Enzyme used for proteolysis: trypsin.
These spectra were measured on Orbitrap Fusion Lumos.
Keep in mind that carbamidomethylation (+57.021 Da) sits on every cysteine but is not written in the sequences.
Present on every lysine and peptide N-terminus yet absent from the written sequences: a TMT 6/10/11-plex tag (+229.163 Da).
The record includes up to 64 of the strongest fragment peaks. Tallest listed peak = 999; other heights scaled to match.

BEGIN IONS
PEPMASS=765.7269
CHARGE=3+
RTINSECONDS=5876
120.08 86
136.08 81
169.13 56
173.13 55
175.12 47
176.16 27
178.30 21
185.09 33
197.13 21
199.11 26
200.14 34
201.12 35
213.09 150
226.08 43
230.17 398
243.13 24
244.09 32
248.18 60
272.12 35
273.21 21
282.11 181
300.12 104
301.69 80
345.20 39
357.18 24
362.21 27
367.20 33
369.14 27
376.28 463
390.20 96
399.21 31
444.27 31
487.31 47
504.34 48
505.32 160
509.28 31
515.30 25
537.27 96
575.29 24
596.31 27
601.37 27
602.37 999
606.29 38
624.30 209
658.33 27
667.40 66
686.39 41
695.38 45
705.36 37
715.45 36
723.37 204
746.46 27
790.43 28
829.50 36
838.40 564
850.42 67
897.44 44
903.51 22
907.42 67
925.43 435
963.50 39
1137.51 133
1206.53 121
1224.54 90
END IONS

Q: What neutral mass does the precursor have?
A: A neutral mass of 2294.159 Da follows from (m/z − 1.00728) × 3.

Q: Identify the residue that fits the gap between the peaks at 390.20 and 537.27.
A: The step is 147.07; phenylalanine (F) has residue mass 147.07 and matches it.

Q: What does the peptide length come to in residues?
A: 16 residues.

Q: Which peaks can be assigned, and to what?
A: [(120.08, "Imm-F"), (173.13, "int(SL-CO)"), (185.09, "int(SP)"), (201.12, "int(SL)"), (213.09, "int(PD)"), (226.08, "int(EN-H2O)"), (230.17, "tag ion"), (243.13, "int(LE)"), (244.09, "int(EN)"), (282.11, "int(DSP-H2O)"), (300.12, "int(DSP)"), (301.69, "y3++"), (357.18, "int(LEN)"), (362.21, "a1+"), (376.28, "y1+"), (390.20, "b1+"), (487.31, "y2-H2O+"), (505.32, "y2+"), (509.28, "a2+"), (537.27, "b2+"), (596.31, "a3+"), (602.37, "y3+"), (606.29, "b3-H2O+"), (624.30, "b3+"), (695.38, "a4+"), (705.36, "b4-H2O+"), (715.45, "y4+"), (723.37, "b4+"), (829.50, "y5+"), (838.40, "b5+"), (897.44, "a6+"), (907.42, "b6-H2O+"), (925.43, "b6+"), (1137.51, "b8+"), (1206.53, "b9-H2O+"), (1224.54, "b9+")]

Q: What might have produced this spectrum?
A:
  CFSVDSPDSLENIPEK	high, 99%

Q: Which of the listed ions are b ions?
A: b1, b2, b3, b4, b5, b6, b8 and b9.

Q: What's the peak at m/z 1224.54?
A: m/z 1224.54 is due to b9+, that is, the first 9 residues (CFSVDSPDS), charge 1+.

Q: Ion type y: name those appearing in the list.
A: y1, y2, y3, y4 and y5.